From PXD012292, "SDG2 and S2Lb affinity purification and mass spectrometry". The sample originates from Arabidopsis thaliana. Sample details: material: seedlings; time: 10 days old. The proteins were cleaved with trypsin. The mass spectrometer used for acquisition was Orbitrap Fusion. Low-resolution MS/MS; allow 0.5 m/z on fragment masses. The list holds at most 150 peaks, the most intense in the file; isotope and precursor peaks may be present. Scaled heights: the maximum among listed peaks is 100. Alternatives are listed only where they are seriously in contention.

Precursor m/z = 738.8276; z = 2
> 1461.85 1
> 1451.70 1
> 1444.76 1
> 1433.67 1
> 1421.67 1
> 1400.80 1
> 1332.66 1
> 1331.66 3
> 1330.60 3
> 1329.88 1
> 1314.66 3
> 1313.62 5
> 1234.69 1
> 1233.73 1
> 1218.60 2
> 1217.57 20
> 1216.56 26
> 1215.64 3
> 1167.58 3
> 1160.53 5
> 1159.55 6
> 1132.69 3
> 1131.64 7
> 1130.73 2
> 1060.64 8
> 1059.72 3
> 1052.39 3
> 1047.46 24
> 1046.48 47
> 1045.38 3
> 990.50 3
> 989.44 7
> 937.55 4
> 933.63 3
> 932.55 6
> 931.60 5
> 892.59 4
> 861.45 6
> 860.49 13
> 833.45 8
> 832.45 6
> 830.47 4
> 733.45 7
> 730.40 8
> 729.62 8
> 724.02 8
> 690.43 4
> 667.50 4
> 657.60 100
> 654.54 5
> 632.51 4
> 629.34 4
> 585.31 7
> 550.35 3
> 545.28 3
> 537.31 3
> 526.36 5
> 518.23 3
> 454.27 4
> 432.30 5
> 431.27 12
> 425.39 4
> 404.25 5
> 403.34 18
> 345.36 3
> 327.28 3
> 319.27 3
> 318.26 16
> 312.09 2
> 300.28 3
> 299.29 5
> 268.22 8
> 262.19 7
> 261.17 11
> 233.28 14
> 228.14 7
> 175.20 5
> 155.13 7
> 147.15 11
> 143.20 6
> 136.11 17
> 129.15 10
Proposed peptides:
- YPGIGEFQC[+57.0215]YDK	99%
Mods: carbamidomethylation on C9
Precursor error: +1.0 ppm
Bond coverage: 10 of 11
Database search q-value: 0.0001
Observed mass: 1475.641 Da
Residues the ladder does not order: F7-Q8
Fragment annotation:
129.15  y(1)-H2O
147.15  y(1)
233.28  a(2)
261.17  b(2)
262.19  y(2)
318.26  b(3)
403.34  a(4)
425.39  y(3)
431.27  b(4)
585.31  y(4)
657.60  y(11)^2
860.49  y(6)
861.45  y(6) M+1
892.59  b(8)
989.44  y(7)
990.50  y(7) M+1
1046.48  y(8)
1047.46  y(8) M+1
1052.39  b(9)
1159.55  y(9)
1160.53  y(9) M+1
1215.64  b(10)
1216.56  y(10)
1217.57  y(10) M+1
1330.60  b(11)
1331.66  b(11) M+1